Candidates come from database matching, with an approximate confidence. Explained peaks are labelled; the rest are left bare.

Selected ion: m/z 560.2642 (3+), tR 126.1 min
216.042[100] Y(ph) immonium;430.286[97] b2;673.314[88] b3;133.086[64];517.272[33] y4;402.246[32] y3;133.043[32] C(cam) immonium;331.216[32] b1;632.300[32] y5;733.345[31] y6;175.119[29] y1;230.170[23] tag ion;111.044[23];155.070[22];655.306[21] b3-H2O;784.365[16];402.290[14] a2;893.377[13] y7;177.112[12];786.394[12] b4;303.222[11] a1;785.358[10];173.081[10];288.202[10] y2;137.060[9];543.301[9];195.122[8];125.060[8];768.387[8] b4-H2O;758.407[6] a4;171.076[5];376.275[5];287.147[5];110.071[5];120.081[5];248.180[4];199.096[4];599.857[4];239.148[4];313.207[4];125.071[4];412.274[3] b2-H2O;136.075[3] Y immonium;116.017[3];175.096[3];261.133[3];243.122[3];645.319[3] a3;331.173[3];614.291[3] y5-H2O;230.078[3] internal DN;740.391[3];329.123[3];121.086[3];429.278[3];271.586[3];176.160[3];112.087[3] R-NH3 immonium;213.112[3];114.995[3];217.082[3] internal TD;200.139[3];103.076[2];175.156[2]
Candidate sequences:
1) (+229.16)-TVY(+79.97)LC(+57.02)TDDNLR [0.99]
Modified residues: a TMT 6/10/11-plex tag on the N-terminus, phosphorylation on Y3 and carbamidomethylation on C5 | Formula: C65[13C]4H113N17[15N]O26PS | Calculated mass: 1677.7636 Da | Precursor mass error: +4.2 ppm | Share of listed intensity explained: 69% | Neutral mass: 1677.771 Da | Residues the ladder does not order: none

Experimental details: Origin (species): Mus musculus. Conditions of this sample: method: TMT labelled, phosphopeptide enrichment, LC-MS/MS; extract: phosphotyrosine enrichment. Protease: trypsin. Method used for fragmentation: HCD.